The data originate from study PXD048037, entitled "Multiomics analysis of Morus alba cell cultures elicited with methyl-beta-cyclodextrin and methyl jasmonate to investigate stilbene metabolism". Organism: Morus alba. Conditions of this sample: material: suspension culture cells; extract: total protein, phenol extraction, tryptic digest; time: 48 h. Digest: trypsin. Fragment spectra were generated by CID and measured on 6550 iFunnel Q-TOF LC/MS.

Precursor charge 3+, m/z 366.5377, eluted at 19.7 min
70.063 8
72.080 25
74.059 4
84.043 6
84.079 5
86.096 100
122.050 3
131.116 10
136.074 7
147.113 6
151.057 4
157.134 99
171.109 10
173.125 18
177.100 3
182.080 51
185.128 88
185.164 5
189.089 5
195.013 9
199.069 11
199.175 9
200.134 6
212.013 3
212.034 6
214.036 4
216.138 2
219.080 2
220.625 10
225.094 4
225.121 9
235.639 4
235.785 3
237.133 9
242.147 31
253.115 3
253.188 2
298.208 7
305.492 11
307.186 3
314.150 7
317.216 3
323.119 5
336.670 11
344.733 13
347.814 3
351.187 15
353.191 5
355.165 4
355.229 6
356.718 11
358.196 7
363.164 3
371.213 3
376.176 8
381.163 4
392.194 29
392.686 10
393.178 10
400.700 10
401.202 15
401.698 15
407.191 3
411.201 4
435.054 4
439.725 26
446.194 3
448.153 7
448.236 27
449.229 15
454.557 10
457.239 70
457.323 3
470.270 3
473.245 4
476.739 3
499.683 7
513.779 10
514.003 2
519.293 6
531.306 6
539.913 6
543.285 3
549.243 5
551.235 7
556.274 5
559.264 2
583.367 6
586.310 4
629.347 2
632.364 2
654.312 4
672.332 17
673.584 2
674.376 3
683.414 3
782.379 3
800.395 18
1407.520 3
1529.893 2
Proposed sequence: ALLQSDVHSK
Reliability: almost certain
Lower-ranked matches: none
Chemical formula: C47H80N14O16
Calculated mass: 1096.5877 Da
Mass error: +3.3 ppm
Bonds covered: 6 of 9
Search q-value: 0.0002
Protein: 3'(2'),5'-bisphosphate nucleotidase (L484_020691, W9QUB9)
Position in protein: 31-40
Order taken from the database: S5-D6, V7-S9
Assignments: {"imm V": 72.080, "y1++": 74.059, "imm Q-NH3": 84.043, "imm K-NH3": 84.079, "imm L/I": 86.096, "y1+": 147.113, "a2+": 157.134, "y3-H2O++": 177.100, "b2+": 185.128, "y2-H2O+": 216.138, "y4++": 235.639, "internal VH": 237.133, "internal LQ": 242.147, "b3+": 298.208, "y6++": 336.670, "y3-H2O+": 353.191, "y7++": 400.700, "y8-H2O++": 448.236, "y8++": 457.239, "y4+": 470.270, "y9++": 513.779, "y6-H2O+": 654.312, "y6+": 672.332, "y7-H2O+": 782.379, "y7+": 800.395}